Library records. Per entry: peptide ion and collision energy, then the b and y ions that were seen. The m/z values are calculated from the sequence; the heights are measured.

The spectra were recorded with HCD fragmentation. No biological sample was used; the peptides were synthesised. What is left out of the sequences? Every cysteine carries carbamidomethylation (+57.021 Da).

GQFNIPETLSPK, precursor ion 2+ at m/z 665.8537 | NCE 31
- 771.425 = 9999 (y7)
- 186.087 = 2900 (b2)
- 1145.620 = 1600 (y10)
- 998.552 = 1400 (y9)
- 331.198 = 1100 (y3)
- 884.509 = 1100 (y8)
- 147.113 = 900 (y1)
- 560.283 = 900 (b5)
- 244.166 = 800 (y2)
- 333.156 = 500 (b3)
- 447.199 = 500 (b4)
- 545.329 = 400 (y5)
- 386.216 = 200 (y7^2)
- 444.282 = 200 (y4)
- 674.372 = 200 (y6)
- 637.343 = 100 (y11^2)

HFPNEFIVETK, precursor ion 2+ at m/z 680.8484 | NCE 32
- 285.135 = 9999 (b2)
- 1076.562 = 7499 (y9)
- 248.160 = 1700 (y2)
- 476.271 = 1400 (y4)
- 885.425 = 900 (b7)
- 772.341 = 800 (b6)
- 1223.631 = 800 (y10)
- 538.785 = 700 (y9^2)
- 147.113 = 600 (y1)
- 377.203 = 600 (y3)
- 589.356 = 600 (y5)
- 612.319 = 500 (y10^2)
- 736.424 = 500 (y6)
- 979.509 = 500 (y8)
- 1113.536 = 500 (b9)
- 625.273 = 400 (b5)
- 984.494 = 400 (b8)
- 865.467 = 300 (y7)
- 386.674 = 200 (b6^2)
- 313.140 = 100 (b5^2)

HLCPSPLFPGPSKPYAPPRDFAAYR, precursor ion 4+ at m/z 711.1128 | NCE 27
- 945.487 = 9999 (y17^2)
- 630.660 = 9760 (y17^3)
- 805.403 = 4523 (b7)
- 952.471 = 4284 (b8)
- 712.359 = 4047 (y12^2)
- 251.150 = 2380 (b2)
- 864.434 = 2380 (y23^3)
- 679.683 = 2142 (y18^3)
- 868.449 = 1904 (y15^2)
- 896.960 = 1904 (y16^2)
- 811.090 = 1428 (y22^3)
- 811.744 = 1428 (b22^3)
- 411.181 = 952 (b3)
- 579.302 = 952 (y15^3)
- 595.266 = 952 (b5)
- 1019.021 = 952 (y18^2)
- 598.309 = 714 (y16^3)
- 749.729 = 714 (y20^3)
- 175.119 = 476 (y1)
- 346.663 = 476 (b6^2)
- 403.205 = 476 (b7^2)
- 627.325 = 476 (y5)
- 776.407 = 476 (y13^2)
- 298.136 = 238 (b5^2)
- 778.739 = 238 (y21^3)
- 819.923 = 238 (y14^2)
- 1124.089 = 238 (y20^2)

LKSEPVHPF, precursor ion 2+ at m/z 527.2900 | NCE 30
- 812.394 = 9999 (y7)
- 263.139 = 6899 (y2)
- 470.748 = 4699 (y8^2)
- 242.186 = 3501 (b2)
- 596.319 = 3200 (y5)
- 791.441 = 2900 (b7)
- 400.198 = 1500 (y3)
- 725.362 = 600 (y6)
- 329.218 = 500 (b3)
- 444.751 = 500 (b8^2)
- 458.261 = 500 (b4)
- 396.224 = 400 (b7^2)
- 654.382 = 400 (b6)
- 166.086 = 300 (y1)
- 940.489 = 300 (y8)

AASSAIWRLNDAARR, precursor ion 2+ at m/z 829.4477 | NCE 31
- 175.119 = 9999 (y1)
- 1185.601 = 4099 (b11)
- 742.392 = 3899 (b14^2)
- 1483.776 = 3100 (b14)
- 473.294 = 3000 (y4)
- 843.447 = 400 (b8)
- 1070.574 = 400 (b10)
- 388.183 = 300 (b5)
- 588.321 = 300 (y5)
- 815.448 = 300 (y7)
- 501.267 = 200 (b6)
- 1327.675 = 200 (b13)
- 579.318 = 100 (y9^2)
- 687.346 = 100 (b7)
- 1256.638 = 100 (b12)

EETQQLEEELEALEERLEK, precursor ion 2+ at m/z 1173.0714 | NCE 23
- 803.426 = 9999 (y6)
- 987.547 = 9799 (y8)
- 1044.029 = 9599 (y17^2)
- 674.383 = 6899 (y5)
- 1100.019 = 6298 (b18^2)
- 545.341 = 5297 (y4)
- 729.341 = 5000 (b6)
- 916.510 = 4499 (y7)
- 858.384 = 4299 (b7)
- 1116.589 = 4299 (y9)
- 616.257 = 3200 (b5)
- 1229.674 = 3200 (y10)
- 1108.550 = 2900 (y18^2)
- 389.239 = 2400 (y3)
- 1487.759 = 2199 (y12)
- 929.476 = 1400 (y15^2)
- 1616.801 = 1400 (y13)
- 276.155 = 1200 (y2)
- 1542.717 = 1200 (b13)
- 1429.633 = 1100 (b12)
- 147.113 = 1000 (y1)
- 488.199 = 800 (b4)

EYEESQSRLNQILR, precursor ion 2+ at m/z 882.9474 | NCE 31
- 175.119 = 9999 (y1)
- 607.852 = 7797 (y10^2)
- 672.373 = 6801 (y11^2)
- 818.426 = 6801 (y13^2)
- 1590.776 = 2900 (b13)
- 293.113 = 2800 (b2)
- 756.473 = 2500 (y6)
- 288.203 = 1700 (y2)
- 422.156 = 1600 (b3)
- 643.389 = 1600 (y5)
- 682.807 = 1400 (b11^2)
- 529.346 = 1200 (y4)
- 1364.608 = 1000 (b11)
- 564.336 = 900 (y9^2)
- 736.894 = 900 (y12^2)
- 401.287 = 600 (y3)
- 500.307 = 600 (y8^2)
- 551.198 = 600 (b4)
- 1236.549 = 600 (b10)
- 1477.692 = 600 (b12)